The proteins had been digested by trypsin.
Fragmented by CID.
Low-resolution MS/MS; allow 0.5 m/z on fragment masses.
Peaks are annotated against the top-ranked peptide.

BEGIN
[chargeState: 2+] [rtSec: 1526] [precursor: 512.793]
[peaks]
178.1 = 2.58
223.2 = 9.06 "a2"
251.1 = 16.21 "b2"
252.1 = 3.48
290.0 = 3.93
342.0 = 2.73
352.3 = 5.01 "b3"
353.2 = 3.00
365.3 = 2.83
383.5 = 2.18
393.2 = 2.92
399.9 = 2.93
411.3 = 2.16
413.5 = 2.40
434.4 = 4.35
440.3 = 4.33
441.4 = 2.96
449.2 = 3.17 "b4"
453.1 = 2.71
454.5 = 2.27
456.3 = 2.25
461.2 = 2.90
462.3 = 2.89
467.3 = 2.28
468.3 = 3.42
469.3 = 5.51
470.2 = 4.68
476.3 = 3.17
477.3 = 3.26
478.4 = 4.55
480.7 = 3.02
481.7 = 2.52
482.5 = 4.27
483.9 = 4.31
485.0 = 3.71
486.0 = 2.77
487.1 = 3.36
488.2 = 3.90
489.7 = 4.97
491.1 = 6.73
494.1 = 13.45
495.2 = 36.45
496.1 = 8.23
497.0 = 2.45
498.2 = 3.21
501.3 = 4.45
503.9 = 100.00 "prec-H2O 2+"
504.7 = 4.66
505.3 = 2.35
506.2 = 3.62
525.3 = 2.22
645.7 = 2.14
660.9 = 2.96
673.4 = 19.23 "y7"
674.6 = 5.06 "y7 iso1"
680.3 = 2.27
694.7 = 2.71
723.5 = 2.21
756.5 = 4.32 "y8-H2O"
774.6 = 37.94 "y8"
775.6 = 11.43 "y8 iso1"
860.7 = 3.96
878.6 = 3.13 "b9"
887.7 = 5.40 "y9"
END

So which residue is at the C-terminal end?
Lysine, symbol K.

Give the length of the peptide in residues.
Length: 10 residues.

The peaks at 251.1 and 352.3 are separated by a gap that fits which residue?
The gap comes to 101.2. The residue that fits is threonine (T), residue mass 101.0.

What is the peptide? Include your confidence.
1) HLTPSASIAK 98%

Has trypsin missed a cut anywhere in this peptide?
None present.

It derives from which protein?
Oligopeptide transport system permease protein (SAMN02745229_00301, A0A1M5QFG9, Butyrivibrio fibrisolvens), residues 90 to 99.

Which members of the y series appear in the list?
y7, y8 and y9.